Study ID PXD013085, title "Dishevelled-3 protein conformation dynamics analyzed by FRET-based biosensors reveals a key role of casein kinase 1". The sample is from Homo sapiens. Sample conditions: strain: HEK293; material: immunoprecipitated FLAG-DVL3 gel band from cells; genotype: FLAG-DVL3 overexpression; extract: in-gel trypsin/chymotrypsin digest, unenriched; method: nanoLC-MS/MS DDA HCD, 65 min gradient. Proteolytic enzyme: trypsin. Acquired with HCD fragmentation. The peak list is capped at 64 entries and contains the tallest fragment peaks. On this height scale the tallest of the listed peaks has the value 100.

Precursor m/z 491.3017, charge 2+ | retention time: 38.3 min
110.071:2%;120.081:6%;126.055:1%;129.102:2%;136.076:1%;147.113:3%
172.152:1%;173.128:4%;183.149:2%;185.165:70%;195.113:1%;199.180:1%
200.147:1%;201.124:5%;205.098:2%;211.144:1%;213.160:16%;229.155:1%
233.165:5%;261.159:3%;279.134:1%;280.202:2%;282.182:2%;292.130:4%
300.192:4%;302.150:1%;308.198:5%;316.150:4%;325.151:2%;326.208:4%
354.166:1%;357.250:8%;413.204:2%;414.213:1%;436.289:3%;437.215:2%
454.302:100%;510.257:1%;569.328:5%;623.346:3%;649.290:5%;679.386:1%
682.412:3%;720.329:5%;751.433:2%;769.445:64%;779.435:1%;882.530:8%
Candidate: VISLDPPIK
Est. probability: 0.99
Also possible: none close
Molecular formula: C46H80N10O13; Calculated mass: 980.5906 Da; Error: -1.8 ppm; Explained intensity: 84%; Backbone bonds with an ion: 7 of 8; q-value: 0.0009; Taxon: Homo sapiens; Neutral mass: 980.589 Da; Specificity: one end was not made by the enzyme; Order taken from the database: P7-I8
Peak identities:
110.071:2% "none";120.081:6% "none";126.055:1% "none";129.102:2% "y1-H2O";136.076:1% "none";147.113:3% "y1"
172.152:1% "none";173.128:4% "int(IS-CO)";183.149:2% "int(PI-CO)";185.165:70% "a2";195.113:1% "int(PP)";199.180:1% "none"
200.147:1% "none";201.124:5% "int(IS)";205.098:2% "none";211.144:1% "int(PI)";213.160:16% "b2";229.155:1% "none"
233.165:5% "none";261.159:3% "none";279.134:1% "none";280.202:2% "none";282.182:2% "b3-H2O";292.130:4% "none"
300.192:4% "b3";302.150:1% "none";308.198:5% "int(PPI)";316.150:4% "int(SLD)";325.151:2% "none";326.208:4% "none"
354.166:1% "none";357.250:8% "y3";413.204:2% "int(SLDP)";414.213:1% "none";436.289:3% "y4-H2O";437.215:2% "none"
454.302:100% "y4";510.257:1% "none";569.328:5% "y5";623.346:3% "none";649.290:5% "none";679.386:1% "none"
682.412:3% "y6";720.329:5% "none";751.433:2% "y7-H2O";769.445:64% "y7";779.435:1% "none";882.530:8% "y8"